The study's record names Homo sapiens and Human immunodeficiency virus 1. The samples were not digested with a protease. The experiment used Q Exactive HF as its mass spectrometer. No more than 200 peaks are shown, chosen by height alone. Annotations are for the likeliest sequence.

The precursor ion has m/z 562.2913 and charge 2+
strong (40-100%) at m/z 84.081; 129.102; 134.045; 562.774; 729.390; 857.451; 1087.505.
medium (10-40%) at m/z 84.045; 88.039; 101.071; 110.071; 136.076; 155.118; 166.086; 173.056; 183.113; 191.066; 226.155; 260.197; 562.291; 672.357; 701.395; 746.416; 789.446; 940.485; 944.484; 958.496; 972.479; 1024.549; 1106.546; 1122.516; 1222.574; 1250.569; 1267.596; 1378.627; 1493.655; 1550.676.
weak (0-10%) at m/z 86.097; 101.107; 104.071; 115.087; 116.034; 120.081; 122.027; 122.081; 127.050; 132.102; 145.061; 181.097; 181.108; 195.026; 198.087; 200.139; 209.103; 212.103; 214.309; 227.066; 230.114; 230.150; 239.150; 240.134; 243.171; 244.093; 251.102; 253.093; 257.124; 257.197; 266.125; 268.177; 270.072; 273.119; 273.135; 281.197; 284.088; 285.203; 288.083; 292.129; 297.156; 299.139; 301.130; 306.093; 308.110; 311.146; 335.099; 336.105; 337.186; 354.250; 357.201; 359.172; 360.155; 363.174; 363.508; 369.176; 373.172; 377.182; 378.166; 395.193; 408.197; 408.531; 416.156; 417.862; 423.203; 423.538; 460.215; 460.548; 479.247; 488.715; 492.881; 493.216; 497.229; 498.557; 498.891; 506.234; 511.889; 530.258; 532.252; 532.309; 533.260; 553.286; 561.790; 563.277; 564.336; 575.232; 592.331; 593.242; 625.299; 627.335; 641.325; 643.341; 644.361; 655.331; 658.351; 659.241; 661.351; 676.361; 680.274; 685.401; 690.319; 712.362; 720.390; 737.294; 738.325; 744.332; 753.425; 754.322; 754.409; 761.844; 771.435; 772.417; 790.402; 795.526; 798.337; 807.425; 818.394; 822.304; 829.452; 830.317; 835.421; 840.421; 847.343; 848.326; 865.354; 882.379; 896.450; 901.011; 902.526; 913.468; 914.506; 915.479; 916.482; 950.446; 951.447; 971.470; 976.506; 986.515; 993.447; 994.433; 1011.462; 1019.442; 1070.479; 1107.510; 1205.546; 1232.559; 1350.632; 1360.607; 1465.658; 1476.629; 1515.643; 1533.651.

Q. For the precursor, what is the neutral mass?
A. M = (m/z − 1.00728) × 2 = 1122.568 Da.

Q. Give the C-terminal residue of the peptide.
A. That is phenylalanine (F).

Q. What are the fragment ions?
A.
166.086	y1
395.193	y3
532.252	y4
915.479	y7
986.515	y8
209.103	b2
479.247	b4
592.331	b5
729.390	b6
857.451	b7
958.496	b8
377.182	y3-H2O
378.166	y3-NH3
712.362	b6-NH3
840.421	b7-NH3
940.485	b8-H2O
181.108	a2
564.336	a5
701.395	a6
829.452	a7
553.286	parent-H2O²⁺
562.291	parent²⁺
84.045	Q-NH3 immonium
86.097	L/I immonium
101.071	Q immonium
110.071	H immonium
120.081	F immonium
916.482	y7+i

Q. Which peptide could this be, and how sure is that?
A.
1. HARNIHQTF: 0.99
Likely co-fragmented peptide: KRSYHYHDYQDGD [z=3] - y1 134.045, y2 191.066, b2 285.203, y3 306.093, b5 672.357, b6 835.421, b7 972.479, b8 1087.505, b9 1250.569, b10 1378.627, b11 1493.655, b12 1550.676